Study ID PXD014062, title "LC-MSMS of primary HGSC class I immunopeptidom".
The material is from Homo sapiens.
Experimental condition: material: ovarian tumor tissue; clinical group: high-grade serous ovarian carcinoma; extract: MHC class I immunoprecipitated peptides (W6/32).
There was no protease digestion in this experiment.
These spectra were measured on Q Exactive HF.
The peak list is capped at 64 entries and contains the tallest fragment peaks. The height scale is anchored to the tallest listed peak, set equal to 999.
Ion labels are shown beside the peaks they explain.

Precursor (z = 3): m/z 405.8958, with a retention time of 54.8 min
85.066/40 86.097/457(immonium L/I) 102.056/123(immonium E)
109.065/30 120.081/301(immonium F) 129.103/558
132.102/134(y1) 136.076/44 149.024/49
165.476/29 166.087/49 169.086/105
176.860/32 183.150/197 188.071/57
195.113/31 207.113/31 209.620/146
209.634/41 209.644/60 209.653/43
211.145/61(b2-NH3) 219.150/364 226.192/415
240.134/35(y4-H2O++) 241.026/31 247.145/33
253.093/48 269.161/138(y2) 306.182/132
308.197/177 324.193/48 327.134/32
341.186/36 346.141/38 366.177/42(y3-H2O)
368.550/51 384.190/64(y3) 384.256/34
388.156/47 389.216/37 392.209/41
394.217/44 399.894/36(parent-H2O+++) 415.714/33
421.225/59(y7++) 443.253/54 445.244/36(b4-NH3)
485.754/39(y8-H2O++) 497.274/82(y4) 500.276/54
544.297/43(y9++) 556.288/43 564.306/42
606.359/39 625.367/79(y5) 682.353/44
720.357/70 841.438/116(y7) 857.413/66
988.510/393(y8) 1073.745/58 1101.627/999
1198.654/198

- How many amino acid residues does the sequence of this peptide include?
  It contains 10 residues.

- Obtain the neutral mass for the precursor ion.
  A neutral mass of 1214.666 Da follows from (m/z − 1.00728) × 3.

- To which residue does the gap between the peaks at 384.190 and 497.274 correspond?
  Measured gap 113.084 versus residue mass 113.084: a match to leucine or isoleucine (L/I).

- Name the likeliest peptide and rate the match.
  KVFSEKLDHL - confident

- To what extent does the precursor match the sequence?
  m/z calculated: 405.8959. Resulting error: -0.3 ppm.

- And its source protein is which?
  E3 ubiquitin-protein ligase RNF123 (RNF123, Q5XPI4), residues 809 to 818.